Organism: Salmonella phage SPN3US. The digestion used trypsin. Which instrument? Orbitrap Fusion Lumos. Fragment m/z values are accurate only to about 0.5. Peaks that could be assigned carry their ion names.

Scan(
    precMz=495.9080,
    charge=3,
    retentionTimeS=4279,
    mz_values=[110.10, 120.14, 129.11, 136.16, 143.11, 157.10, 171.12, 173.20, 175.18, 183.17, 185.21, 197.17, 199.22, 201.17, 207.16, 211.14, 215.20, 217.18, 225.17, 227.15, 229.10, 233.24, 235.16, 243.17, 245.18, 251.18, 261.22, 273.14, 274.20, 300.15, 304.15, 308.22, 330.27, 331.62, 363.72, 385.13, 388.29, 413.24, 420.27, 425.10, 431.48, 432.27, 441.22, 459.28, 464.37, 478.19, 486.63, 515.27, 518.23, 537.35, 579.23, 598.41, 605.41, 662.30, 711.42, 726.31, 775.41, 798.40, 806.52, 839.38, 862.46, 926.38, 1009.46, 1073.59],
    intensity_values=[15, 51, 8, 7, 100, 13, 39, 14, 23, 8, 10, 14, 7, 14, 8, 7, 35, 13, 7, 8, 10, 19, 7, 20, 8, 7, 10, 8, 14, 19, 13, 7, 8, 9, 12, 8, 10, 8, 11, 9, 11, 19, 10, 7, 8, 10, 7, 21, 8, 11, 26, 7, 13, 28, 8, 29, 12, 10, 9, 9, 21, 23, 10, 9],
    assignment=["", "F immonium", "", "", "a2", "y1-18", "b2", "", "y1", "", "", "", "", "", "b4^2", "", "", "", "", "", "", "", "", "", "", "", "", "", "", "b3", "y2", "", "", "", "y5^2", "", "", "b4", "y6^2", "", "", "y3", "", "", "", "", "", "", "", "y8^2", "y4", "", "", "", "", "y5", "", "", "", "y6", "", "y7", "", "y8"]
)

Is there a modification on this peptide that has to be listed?
Yes, it has oxidation on M8 and oxidation on M9.

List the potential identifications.
AVELFSLM(ox)M(ox)QER
Confidence in the match: 99%

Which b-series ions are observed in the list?
b2, b3 and b4.

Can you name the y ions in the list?
y1, y2, y3, y4, y5, y6, y7 and y8.